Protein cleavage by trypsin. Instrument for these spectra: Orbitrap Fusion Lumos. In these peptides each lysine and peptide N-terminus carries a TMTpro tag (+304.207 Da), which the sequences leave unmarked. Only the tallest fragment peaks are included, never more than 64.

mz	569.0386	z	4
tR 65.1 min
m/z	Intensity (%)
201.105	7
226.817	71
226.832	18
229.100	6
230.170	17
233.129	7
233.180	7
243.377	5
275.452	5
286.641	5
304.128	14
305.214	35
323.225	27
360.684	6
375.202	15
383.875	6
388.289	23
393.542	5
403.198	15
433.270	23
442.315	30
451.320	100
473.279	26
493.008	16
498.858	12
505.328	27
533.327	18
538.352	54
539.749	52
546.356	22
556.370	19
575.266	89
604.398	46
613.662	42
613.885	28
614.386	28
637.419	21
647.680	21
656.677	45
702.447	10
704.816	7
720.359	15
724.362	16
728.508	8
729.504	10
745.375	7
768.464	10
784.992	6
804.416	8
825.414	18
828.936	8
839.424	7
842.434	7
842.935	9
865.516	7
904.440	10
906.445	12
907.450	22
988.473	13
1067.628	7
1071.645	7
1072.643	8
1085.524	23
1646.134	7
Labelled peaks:
mz,ion
451.320,y1 +K
538.352,y2 +S
637.419,y3 +V
768.464,y4 +M
865.516,y5 +P
720.359,b3 +HYD
360.684,b3(2+)
906.445,b4 +W
539.749,b6(2+) +N(+0.98)G
575.266,b7(2+) +A
704.816,b9(2+) +MQ
305.214,tag ion
Possible peptides: {"HYDWN(+0.98)GAMQPMVSK": "95%"}
PTMs: deamidation on N5 | Formula: C89[13C]14H155N21[15N]4O28S2 | Explained intensity: 32% | Bond coverage: 9 of 13 | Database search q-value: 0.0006 | Observed mass: 2272.125 Da | Order not fixed by the main ion series: H1-D3, N5-G6, M8-Q9